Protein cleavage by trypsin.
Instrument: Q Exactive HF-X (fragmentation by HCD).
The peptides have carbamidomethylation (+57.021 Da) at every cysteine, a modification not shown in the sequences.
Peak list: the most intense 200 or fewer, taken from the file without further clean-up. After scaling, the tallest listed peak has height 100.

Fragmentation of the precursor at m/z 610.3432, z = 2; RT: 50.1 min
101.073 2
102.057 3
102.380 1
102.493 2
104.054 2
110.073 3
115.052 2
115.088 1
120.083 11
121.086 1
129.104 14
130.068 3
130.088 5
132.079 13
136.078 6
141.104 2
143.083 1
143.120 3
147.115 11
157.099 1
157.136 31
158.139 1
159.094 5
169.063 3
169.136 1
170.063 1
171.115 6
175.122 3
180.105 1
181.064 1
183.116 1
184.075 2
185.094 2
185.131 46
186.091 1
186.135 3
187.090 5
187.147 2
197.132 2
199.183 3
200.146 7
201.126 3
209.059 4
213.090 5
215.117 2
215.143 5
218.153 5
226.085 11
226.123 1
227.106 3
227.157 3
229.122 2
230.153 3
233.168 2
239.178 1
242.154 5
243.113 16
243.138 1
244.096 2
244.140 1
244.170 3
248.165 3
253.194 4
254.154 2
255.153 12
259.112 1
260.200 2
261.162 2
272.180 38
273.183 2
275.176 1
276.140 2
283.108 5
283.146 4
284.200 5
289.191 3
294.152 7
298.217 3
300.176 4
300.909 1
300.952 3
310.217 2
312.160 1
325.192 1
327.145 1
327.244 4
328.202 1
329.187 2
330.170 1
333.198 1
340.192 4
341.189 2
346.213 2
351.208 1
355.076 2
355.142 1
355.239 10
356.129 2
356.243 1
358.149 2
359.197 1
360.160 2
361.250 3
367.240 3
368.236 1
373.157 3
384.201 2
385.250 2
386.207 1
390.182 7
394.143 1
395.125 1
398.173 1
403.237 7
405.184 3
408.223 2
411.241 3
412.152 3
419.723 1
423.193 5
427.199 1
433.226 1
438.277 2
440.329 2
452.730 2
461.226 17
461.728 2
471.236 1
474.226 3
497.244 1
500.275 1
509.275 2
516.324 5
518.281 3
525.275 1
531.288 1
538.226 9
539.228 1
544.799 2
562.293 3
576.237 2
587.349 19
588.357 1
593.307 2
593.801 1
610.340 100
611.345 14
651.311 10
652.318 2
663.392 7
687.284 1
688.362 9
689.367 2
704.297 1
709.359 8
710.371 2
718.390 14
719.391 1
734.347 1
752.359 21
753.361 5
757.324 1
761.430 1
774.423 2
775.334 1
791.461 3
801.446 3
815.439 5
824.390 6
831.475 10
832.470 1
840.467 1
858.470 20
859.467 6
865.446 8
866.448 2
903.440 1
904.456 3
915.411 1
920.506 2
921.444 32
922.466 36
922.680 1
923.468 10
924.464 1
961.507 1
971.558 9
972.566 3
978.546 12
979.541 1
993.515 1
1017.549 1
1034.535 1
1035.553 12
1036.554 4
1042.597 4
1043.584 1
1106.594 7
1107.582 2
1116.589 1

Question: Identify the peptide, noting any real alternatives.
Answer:
- IAIGLTLDEM(ox)K (prob. 0.99)

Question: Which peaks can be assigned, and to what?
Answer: 102.057 [imm(E)], 104.054 [imm(M)], 129.104 [y(1)-H2O], 130.088 [y(1)-NH3], 147.115 [y(1)], 157.136 [a(2)], 158.139 [a(2) isotope], 185.131 [b(2)], 186.135 [b(2) isotope], 230.153 [y(2)-CH4SO], 242.154 [internal-AIG], 276.140 [y(2)-H2O], 284.200 [internal-IGL], 294.152 [y(2)], 298.217 [b(3)], 312.160 [internal-TLD-H2O], 327.244 [a(4)], 330.170 [internal-TLD], 355.239 [b(4)], 356.243 [b(4) isotope], 359.197 [y(3)-CH4SO], 385.250 [internal-IGLT], 405.184 [y(3)-H2O], 423.193 [y(3)], 433.226 [y(7)++], 452.730 [y(8)-H2O++], 474.226 [y(4)-CH4SO], 509.275 [y(9)-H2O++], 518.281 [y(9)++], 538.226 [y(4)], 539.228 [y(4) isotope], 544.799 [y(10)-H2O++], 610.340 [precursor++], 651.311 [y(5)], 652.318 [y(5) isotope], 688.362 [y(6)-CH4SO], 689.367 [y(6)-CH4SO isotope], 734.347 [y(6)-H2O], 752.359 [y(6)], 753.361 [y(6) isotope], 801.446 [y(7)-CH4SO], 858.470 [y(8)-CH4SO], 859.467 [y(8)-CH4SO isotope], 865.446 [y(7)], 866.448 [y(7) isotope], 904.456 [y(8)-H2O], 922.466 [y(8)], 923.468 [y(8) isotope], 924.464 [y(8) 2nd isotope], 971.558 [y(9)-CH4SO], 972.566 [y(9)-CH4SO isotope], 1017.549 [y(9)-H2O], 1035.553 [y(9)], 1036.554 [y(9) isotope], 1042.597 [y(10)-CH4SO], 1106.594 [y(10)]
Apparently also in the isolation window: WIPDFTDQAK, 2+, precursor 610.81. Ions: 218.153 [y(2)], 300.176 [b(2)], 346.213 [y(3)], 562.293 [y(5)], 709.359 [y(6)], 824.390 [y(7)], 921.444 [y(8)], 1034.535 [y(9)]